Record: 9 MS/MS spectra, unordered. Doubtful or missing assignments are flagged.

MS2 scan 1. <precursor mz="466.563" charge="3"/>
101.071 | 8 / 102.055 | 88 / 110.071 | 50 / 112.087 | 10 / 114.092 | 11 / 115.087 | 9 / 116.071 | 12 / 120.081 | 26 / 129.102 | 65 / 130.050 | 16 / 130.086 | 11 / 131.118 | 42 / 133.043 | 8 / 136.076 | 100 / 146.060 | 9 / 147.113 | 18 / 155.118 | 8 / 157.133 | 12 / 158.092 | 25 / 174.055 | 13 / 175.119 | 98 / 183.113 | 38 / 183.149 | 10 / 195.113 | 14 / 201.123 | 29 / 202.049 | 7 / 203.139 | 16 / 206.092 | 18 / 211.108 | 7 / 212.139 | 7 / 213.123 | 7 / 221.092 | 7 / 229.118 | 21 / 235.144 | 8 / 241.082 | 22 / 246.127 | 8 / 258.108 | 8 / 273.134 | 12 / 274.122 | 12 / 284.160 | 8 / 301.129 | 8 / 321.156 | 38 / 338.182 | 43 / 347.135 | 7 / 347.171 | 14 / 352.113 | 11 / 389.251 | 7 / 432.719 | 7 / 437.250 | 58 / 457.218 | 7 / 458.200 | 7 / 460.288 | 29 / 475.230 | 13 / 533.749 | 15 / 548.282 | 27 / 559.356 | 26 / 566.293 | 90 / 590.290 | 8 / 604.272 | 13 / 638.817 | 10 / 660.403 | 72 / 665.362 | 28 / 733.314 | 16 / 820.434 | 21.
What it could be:
1. KW(diox)QEEVEVYR, strong
Chemical formula: C62H92N16O21
Matched intensity: 46%
Observed mass: 1396.667 Da
Fragment matches: immonium Q = 101.071, immonium E = 102.055, immonium R-17 = 112.087, immonium Y = 136.076, y1-17 = 158.092, y1 = 175.119, y2-17 = 321.156, y2 = 338.182, b2 = 347.171, y3 = 437.250, b3-18 = 457.218, b3-17 = 458.200, b3 = 475.230, y4-18 = 548.282, y4 = 566.293, b4 = 604.272, y5 = 665.362, b5 = 733.314

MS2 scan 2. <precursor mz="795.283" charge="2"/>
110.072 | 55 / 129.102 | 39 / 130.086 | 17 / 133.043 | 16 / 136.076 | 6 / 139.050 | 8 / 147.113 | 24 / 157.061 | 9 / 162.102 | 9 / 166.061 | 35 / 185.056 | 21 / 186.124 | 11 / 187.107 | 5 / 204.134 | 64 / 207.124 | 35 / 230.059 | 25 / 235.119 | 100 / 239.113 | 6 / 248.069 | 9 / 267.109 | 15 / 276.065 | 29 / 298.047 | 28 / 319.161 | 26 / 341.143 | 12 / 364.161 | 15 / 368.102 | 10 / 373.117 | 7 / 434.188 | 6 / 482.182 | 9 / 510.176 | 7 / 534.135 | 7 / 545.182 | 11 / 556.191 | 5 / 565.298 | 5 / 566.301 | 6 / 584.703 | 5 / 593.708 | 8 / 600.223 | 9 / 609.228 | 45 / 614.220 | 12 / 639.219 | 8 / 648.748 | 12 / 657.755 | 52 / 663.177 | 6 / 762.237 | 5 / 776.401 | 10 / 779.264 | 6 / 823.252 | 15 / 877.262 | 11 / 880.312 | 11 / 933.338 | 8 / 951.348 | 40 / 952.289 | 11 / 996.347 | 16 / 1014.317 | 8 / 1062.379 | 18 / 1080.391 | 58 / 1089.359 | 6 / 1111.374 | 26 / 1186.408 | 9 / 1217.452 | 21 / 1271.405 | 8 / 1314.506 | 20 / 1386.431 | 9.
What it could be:
1. C(cam)DPHEATC(cam)YDDGK plus a sodium ion in place of a proton (+21.982 Da), site not determined, strong
Observed mass: 1588.551 Da
Fragment matches: immonium H = 110.072, y1-18 = 129.102, y1-17 = 130.086, a1 = 133.043, immonium Y = 136.076, y1 = 147.113, y2-18 = 186.124, y2-17 = 187.107, y2 = 204.134, internal PH-28 = 207.124, internal PH = 235.119, internal HE-28 = 239.113, a2 = 248.069, internal HE = 267.109, b2 = 276.065, y3 = 319.161, internal PHE = 364.161, b3 = 373.117, a4 = 482.182, b4 = 510.176, y10-18(2+) = 600.223, y10(2+) = 609.228, b5 = 639.219, y11-18(2+) = 648.748, y11(2+) = 657.755, y6-17 = 762.237, y6 = 779.264, y7 = 880.312, y8-18 = 933.338, y8 = 951.348, y9-18 = 1062.379, y9 = 1080.391, y10 = 1217.452, b10 = 1271.405, y11 = 1314.506, b11 = 1386.431

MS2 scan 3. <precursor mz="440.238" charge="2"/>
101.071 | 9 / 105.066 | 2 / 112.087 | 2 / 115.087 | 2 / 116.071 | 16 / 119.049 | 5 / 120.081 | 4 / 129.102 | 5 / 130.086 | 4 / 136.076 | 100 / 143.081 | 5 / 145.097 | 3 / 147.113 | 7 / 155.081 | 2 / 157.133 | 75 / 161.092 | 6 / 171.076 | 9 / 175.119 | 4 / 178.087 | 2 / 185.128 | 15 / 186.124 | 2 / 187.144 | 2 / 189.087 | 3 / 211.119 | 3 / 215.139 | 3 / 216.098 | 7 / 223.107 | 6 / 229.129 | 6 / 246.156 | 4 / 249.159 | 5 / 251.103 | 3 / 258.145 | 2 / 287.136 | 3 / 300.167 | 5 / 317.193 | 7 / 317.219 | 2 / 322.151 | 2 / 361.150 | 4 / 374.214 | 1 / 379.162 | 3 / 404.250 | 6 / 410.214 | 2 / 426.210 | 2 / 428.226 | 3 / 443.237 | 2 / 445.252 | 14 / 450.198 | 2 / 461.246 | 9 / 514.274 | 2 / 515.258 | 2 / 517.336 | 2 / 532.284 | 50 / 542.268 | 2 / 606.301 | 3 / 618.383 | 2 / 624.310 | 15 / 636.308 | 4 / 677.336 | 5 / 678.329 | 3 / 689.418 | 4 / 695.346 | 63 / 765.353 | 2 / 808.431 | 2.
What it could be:
1. ALYSQARA, very strong
Chemical formula: C38H62N12O12
Matched intensity: 72%
Observed mass: 878.461 Da
Specificity: one end was not made by the enzyme
Fragment matches: immonium Q = 101.071, immonium R-17 = 112.087, immonium Y = 136.076, a2 = 157.133, b2 = 185.128, internal SQ = 216.098, internal YS-28 = 223.107, y2-17 = 229.129, y2 = 246.156, internal YS = 251.103, internal SQA = 287.136, y3-17 = 300.167, y3 = 317.193, internal YSQ-18 = 361.150, internal YSQ = 379.162, y4-17 = 428.226, internal SQAR = 443.237, y4 = 445.252, internal YSQA = 450.198, y5-18 = 514.274, y5-17 = 515.258, y5 = 532.284, y6-18 = 677.336, y6 = 695.346, y7 = 808.431

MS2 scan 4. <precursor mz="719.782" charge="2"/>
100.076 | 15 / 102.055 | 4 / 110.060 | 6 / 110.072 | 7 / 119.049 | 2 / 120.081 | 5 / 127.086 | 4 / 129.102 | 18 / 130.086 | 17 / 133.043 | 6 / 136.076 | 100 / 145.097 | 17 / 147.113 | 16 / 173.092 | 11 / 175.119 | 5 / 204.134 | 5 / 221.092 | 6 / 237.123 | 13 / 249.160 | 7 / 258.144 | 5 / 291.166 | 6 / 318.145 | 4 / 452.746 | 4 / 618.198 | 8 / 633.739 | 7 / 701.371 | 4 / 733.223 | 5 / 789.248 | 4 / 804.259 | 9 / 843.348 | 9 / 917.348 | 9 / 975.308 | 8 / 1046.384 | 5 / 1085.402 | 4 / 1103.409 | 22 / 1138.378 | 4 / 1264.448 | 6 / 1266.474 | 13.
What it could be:
1. ATYGELADC(cam)C(cam)EK with a sodium ion in place of a proton (+21.982 Da); the site is not settled, strong
Observed mass: 1437.549 Da
Fragment matches: immonium E = 102.055, y1-18 = 129.102, y1-17 = 130.086, immonium C(cam) = 133.043, immonium Y = 136.076, a2 = 145.097, y1 = 147.113, b2 = 173.092, internal YG = 221.092, b3-18 = 318.145, y4 = 618.198, y10(2+) = 633.739, y5 = 733.223, y6 = 804.259, y7 = 917.348, y8 = 1046.384, y9-18 = 1085.402, y9 = 1103.409, y10 = 1266.474

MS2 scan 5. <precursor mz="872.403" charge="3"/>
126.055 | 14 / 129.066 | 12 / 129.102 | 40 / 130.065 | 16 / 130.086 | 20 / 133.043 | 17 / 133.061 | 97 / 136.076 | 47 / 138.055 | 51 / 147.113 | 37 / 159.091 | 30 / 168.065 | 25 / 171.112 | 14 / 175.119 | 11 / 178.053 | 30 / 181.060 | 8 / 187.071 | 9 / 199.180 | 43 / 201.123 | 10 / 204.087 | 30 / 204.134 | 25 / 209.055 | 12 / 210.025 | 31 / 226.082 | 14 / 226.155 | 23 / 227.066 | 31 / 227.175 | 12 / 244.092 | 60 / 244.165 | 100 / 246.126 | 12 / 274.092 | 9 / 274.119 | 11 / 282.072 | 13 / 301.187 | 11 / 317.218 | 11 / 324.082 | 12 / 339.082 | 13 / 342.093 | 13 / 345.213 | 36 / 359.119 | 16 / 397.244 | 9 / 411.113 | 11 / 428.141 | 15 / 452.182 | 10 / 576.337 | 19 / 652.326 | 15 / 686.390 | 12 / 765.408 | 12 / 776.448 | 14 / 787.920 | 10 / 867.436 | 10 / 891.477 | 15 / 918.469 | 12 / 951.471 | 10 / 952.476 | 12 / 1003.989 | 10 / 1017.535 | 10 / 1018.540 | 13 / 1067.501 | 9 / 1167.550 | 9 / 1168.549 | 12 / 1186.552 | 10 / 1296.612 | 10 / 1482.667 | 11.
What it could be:
1. DQDSYC(cam)LC(cam)SN(deam)GRQTVSWLVTPK, strong
Chemical formula: C110H171N31O39S2
Matched intensity: 41%
Observed mass: 2614.187 Da
Fragment matches: y1-18 = 129.102, y1-17 = 130.086, immonium C(cam) = 133.043, immonium Y = 136.076, y1 = 147.113, immonium W = 159.091, b2-18 = 226.082, y2-18 = 226.155, b2-17 = 227.066, b2 = 244.092, y2 = 244.165, b3-17 = 342.093, y3 = 345.213, b3 = 359.119, b4-18 = 428.141, y12(2+) = 686.390, y15(2+) = 867.436, y17(2+) = 1003.989, y20(2+) = 1186.552

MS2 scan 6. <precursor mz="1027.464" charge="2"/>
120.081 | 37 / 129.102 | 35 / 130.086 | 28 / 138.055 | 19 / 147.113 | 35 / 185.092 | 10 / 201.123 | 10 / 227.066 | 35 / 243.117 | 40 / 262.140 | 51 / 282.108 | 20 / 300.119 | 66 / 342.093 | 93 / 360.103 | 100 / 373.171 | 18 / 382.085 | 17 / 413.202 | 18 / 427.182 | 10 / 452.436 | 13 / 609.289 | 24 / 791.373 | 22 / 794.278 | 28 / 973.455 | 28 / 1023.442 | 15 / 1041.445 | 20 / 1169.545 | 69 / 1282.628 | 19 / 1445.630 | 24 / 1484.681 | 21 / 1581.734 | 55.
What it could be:
1. EDDLPSDLPALAADFAEDK and a sodium ion in place of a proton (+21.982 Da), position not fixed by the fragments, weak
Observed mass: 2052.913 Da
Fragment matches: immonium F = 120.081, y1-18 = 129.102, y1-17 = 130.086, y1 = 147.113, internal PS = 185.092, b2-18 = 227.066, y2 = 262.140, internal PSD-18 = 282.108, internal PSD = 300.119, b3-18 = 342.093, b3 = 360.103, y3-18 = 373.171, internal DLPS = 413.202, y5 = 609.289, y15(2+) = 791.373, y11 = 1169.545, y12 = 1282.628, b14 = 1445.630, y14 = 1484.681, y15 = 1581.734

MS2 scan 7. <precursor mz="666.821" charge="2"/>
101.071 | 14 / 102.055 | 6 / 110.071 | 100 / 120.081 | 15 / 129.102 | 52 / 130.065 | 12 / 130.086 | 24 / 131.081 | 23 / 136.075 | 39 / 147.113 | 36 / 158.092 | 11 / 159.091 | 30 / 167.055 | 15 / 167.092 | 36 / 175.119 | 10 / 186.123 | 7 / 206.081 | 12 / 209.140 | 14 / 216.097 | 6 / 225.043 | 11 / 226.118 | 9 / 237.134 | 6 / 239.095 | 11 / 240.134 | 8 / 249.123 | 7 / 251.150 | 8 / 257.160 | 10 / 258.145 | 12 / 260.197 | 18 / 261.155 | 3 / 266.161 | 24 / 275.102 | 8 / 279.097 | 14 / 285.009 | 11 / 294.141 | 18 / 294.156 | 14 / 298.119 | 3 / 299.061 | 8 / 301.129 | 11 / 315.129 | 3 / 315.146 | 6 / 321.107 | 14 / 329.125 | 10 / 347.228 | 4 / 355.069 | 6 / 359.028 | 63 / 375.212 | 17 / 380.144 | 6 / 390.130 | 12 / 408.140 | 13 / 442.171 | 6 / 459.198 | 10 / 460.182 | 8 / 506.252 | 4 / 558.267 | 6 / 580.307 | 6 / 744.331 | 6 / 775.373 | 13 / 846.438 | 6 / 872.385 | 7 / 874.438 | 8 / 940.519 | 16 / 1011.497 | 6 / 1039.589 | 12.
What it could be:
1. (cam)-TYHVGEQWQK, very weak
Observed mass: 1331.627 Da
Fragment matches: immonium Q = 101.071, immonium E = 102.055, immonium H = 110.071, y1-18 = 129.102, y1-17 = 130.086, a1 = 131.081, immonium Y = 136.075, y1 = 147.113, immonium W = 159.091, y2-18 = 257.160, y2-17 = 258.145, a2 = 294.141, internal HVG = 294.156, internal GEQ = 315.129, b3 = 459.198, y8(2+) = 506.252, b4 = 558.267, b6 = 744.331, y6 = 775.373, b7 = 872.385, y7 = 874.438, y8 = 1011.497

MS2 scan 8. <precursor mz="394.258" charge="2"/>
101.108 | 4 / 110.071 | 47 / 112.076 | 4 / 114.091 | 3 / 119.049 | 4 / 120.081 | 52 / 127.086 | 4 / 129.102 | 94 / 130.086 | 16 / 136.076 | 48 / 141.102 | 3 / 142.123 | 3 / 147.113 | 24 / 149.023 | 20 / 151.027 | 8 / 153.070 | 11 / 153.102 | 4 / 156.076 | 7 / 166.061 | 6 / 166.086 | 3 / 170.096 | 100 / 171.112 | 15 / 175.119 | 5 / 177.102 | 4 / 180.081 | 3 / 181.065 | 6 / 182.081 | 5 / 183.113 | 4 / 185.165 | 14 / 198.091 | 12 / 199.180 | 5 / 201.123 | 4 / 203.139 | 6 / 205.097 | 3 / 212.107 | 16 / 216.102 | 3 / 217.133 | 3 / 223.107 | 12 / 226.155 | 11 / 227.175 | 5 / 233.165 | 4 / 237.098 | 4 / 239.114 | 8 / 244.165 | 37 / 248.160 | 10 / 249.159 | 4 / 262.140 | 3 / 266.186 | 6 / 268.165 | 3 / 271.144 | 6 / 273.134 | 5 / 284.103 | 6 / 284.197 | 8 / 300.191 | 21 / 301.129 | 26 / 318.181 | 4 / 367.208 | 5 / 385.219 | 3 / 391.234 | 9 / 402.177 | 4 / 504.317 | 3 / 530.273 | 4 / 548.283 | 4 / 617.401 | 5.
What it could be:
1. AVILFKP, weak
Observed mass: 786.501 Da
Fragment matches: immonium K = 101.108, immonium F = 120.081, b2-18 = 153.102, b2 = 171.112, y2-18 = 226.155, y2 = 244.165, b3-18 = 266.186, b3 = 284.197, y3 = 391.234, y4 = 504.317, y5 = 617.401

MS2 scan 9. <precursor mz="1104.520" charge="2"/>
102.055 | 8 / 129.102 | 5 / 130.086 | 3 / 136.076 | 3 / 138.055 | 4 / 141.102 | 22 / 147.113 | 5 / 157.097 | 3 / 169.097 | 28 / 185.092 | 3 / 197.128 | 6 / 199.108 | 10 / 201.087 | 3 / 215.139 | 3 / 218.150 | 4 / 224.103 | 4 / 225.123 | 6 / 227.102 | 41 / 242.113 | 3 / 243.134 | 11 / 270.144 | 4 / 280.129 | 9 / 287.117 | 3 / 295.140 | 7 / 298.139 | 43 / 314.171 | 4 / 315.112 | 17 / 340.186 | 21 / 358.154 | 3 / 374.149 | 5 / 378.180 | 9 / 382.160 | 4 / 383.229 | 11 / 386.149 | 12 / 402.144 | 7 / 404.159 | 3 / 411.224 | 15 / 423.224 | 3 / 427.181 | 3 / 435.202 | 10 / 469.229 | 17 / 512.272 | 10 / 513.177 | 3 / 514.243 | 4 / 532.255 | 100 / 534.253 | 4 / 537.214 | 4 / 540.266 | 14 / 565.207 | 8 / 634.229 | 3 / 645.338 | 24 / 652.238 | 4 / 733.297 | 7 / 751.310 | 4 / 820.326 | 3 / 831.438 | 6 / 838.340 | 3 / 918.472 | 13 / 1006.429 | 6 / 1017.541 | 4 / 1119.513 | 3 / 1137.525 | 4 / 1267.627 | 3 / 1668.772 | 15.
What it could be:
1. APELEPSGC(cam)YSVSSVLPGC(cam)AK, very strong
Chemical formula: C94H150N24O33S2
Matched intensity: 85%
Observed mass: 2207.025 Da
Fragment matches: immonium E = 102.055, y1-18 = 129.102, y1-17 = 130.086, immonium Y = 136.076, a2 = 141.102, y1 = 147.113, internal PS-28 = 157.097, b2 = 169.097, internal PS = 185.092, internal PE-28 = 199.108, internal EL-28 = 215.139, y2 = 218.150, internal PSG-18 = 224.103, internal EL-18 = 225.123, internal PE = 227.102, internal PSG = 242.113, internal EL = 243.134, a3 = 270.144, b3-18 = 280.129, b3 = 298.139, internal PGC(cam) = 315.112, internal PEL = 340.186, y3 = 378.180, a4 = 383.229, internal PGC(cam)A = 386.149, internal PSGC(cam) = 402.144, b4 = 411.224, y4 = 435.202, internal PELE = 469.229, a5 = 512.272, y5 = 532.255, b5 = 540.266, internal PSGC(cam)Y = 565.207, y6 = 645.338, internal PSGC(cam)YS = 652.238, y8 = 831.438, y9 = 918.472, y10 = 1017.541, y12 = 1267.627, y16 = 1668.772

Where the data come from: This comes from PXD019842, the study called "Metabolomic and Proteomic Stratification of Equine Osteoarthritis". Organism(s): Equus caballus. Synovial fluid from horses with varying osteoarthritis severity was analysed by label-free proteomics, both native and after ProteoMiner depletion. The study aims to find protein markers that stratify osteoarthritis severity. Peptides were produced with trypsin as the protease. What were the spectra measured on? Q Exactive.